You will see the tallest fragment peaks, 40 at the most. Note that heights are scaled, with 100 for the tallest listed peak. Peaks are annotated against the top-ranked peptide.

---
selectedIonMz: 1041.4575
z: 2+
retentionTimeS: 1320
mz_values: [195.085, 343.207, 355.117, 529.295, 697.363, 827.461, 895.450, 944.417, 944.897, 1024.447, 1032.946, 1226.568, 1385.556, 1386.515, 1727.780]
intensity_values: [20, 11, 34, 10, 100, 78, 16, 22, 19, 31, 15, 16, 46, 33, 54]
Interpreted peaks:
195.085	b2
343.207	y3
355.117	b3
697.363	y7
944.417	y17^2
1032.946	precursor-NH3^2
1226.568	y12
1385.556	b12
1727.780	y16
Leading candidate: GHC[Carbamidomethyl]PFQETNQADPAGEPAR, high
Modified residues: carbamidomethylation on C3
Precursor error: -0.8 ppm
Share of listed intensity explained: 63%
Cleavages seen: 5 of 18
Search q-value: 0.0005
Protein's organism: Drosophila melanogaster
Precursor neutral mass: 2080.900 Da

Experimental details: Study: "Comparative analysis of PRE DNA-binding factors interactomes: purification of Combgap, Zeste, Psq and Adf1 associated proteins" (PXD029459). Organism: Drosophila melanogaster. Sample details: strain: S2 cells; material: nuclear extract; extract: immunoprecipitation eluate. Cleaved with trypsin. Instrument = Orbitrap Fusion Lumos.